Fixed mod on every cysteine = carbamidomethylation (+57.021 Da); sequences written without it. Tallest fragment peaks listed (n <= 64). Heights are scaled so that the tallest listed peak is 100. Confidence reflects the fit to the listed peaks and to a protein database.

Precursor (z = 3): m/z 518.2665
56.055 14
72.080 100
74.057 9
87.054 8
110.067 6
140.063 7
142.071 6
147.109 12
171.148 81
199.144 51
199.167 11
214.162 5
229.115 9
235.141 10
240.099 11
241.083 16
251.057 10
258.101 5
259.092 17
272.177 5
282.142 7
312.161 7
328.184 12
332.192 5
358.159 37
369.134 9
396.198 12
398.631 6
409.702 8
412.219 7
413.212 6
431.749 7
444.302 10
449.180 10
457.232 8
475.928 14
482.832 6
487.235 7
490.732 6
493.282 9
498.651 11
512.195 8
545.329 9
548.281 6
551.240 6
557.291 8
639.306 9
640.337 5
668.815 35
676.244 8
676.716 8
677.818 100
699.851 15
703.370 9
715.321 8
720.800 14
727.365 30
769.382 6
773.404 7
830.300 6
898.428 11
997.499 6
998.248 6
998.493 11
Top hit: VVEEVVEEQVEHK
Conf.: confident, 99%
Molecular formula: C67H109N17O25
Calculated monoisotopic mass: 1551.7781 Da
Precursor mass error: -0.2 ppm
Explained intensity: 57%
Residues whose order the peaks leave open: Q9-V10, E11-K13
Fragment ions:
- imm V, 72.08
- a2, 171.15
- b2, 199.14
- internal EE-H2O, 241.08
- internal EE, 259.09
- y5-NH3(2+), 312.16
- b3, 328.18
- internal VEE, 358.16
- y3, 413.21
- b4, 457.23
- y8-NH3(2+), 490.73
- y5, 640.34
- y11-H2O(2+), 668.82
- y11(2+), 677.82
- y12(2+), 727.37
- y6, 769.38
- y7, 898.43
- y8, 997.50

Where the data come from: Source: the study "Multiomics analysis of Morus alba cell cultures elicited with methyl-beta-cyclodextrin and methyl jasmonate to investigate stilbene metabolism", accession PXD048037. The sample originates from Morus alba. The digesting enzyme was trypsin. Instrument: 6550 iFunnel Q-TOF LC/MS (fragmentation by CID).